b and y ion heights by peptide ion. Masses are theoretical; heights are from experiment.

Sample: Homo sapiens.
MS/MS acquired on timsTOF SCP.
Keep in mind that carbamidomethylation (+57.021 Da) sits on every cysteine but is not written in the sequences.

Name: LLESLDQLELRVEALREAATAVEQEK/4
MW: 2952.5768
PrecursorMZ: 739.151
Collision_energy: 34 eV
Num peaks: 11
356.218 31 b3
404.214 96 y3
443.250 50 b4
671.361 56 b6
708.378 94 y13^2
799.420 34 b7
804.410 77 y7
822.434 100 y15^2
875.447 56 y8
1040.076 17 b18^2
1075.594 39 b19^2

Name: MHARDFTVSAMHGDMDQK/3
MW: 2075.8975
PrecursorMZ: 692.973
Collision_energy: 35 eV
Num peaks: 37
269.107 42 b2
275.171 71 y2
340.144 44 b3
379.674 77 b6^2
390.198 40 y3
415.677 100 y7^2
430.198 72 b7^2
479.732 47 b8^2
481.197 52 y8^2
496.245 38 b4
516.716 98 y9^2
521.239 39 y4
523.248 51 b9^2
558.766 46 b10^2
560.232 48 y10^2
609.766 65 y11^2
611.272 39 b5
624.287 51 b11^2
660.290 71 y12^2
692.816 85 b12^2
693.287 86 y6
721.327 77 b13^2
758.340 25 b6
778.840 47 b14^2
830.346 57 y7
859.388 33 b7
901.874 33 b16^2
904.906 59 y16^2
958.456 18 b8
961.387 49 y8
965.903 42 b17^2
1032.424 45 y9
1045.488 21 b9
1116.526 27 b10
1119.456 32 y10
1218.524 10 y11
1247.566 48 b11

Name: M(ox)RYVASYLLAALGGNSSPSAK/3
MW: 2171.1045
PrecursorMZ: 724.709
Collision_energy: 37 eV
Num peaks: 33
218.150 13 y2
304.144 17 b2
305.182 15 y3
402.235 44 y4
444.208 38 b7^2
459.238 16 y10^2
489.267 19 y5
494.757 13 y11^2
500.750 89 b8^2
530.275 21 y12^2
557.292 67 b9^2
566.276 10 b4
576.299 15 y6
592.810 38 b10^2
628.329 29 b11^2
637.313 21 b5
643.359 12 y14^2
690.342 9 y7
713.382 27 b13^2
724.345 32 b6
747.363 66 y8
804.385 100 y9
853.460 9 y18^2
885.946 2 b17^2
887.408 47 b7
917.469 72 y10
988.506 31 y11
1000.492 64 b8
1059.543 17 y12
1113.576 10 b9
1172.627 10 y13
1184.613 12 b10
1255.650 7 b11

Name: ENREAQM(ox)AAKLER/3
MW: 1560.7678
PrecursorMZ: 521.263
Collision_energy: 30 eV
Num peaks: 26
244.093 21 b2
300.640 8 b5^2
304.162 2 y2
308.692 31 y5^2
344.211 22 y6^2
364.670 28 b6^2
400.194 2 b3
417.246 26 y3
438.187 39 b7^2
473.706 24 b8^2
481.758 22 y8^2
517.277 7 y9^2
529.237 14 b4
545.341 100 y4
573.272 44 b10^2
600.274 36 b5
616.378 49 y5
629.814 31 b11^2
687.415 40 y6
694.335 22 b12^2
716.870 18 y12^2
728.332 36 b6
834.450 14 y7
875.368 11 b7
946.405 16 b8
1017.442 9 b9

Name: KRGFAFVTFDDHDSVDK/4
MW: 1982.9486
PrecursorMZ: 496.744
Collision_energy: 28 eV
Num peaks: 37
245.150 10 b4^2
262.140 29 y2
280.669 18 b5^2
285.203 9 b2
342.225 5 b3
350.667 16 y6^2
354.203 52 b6^2
361.208 12 y3
403.737 13 b7^2
408.180 29 y7^2
448.240 37 y4
454.261 12 b8^2
465.694 47 y8^2
489.293 33 b4
527.795 6 b9^2
539.228 69 y9^2
560.330 100 b5
563.267 51 y5
585.309 11 b10^2
589.752 90 y10^2
639.286 28 y11^2
700.326 32 y6
707.399 52 b6
711.352 5 b12^2
712.820 6 y12^2
748.339 5 y13^2
768.865 15 b13^2
806.467 13 b7
812.381 18 b14^2
815.353 33 y7
821.873 1 y14^2
861.915 5 b15^2
907.515 6 b8
930.380 60 y8
1077.448 11 y9
1169.610 4 b10
1178.496 15 y10

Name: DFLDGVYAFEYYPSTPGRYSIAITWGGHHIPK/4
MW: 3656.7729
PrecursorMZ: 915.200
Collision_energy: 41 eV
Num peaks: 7
263.103 100 b2
548.235 41 b5
647.304 41 b6
745.410 43 y7
810.367 53 b7
1032.537 35 y9
1088.077 71 y20^2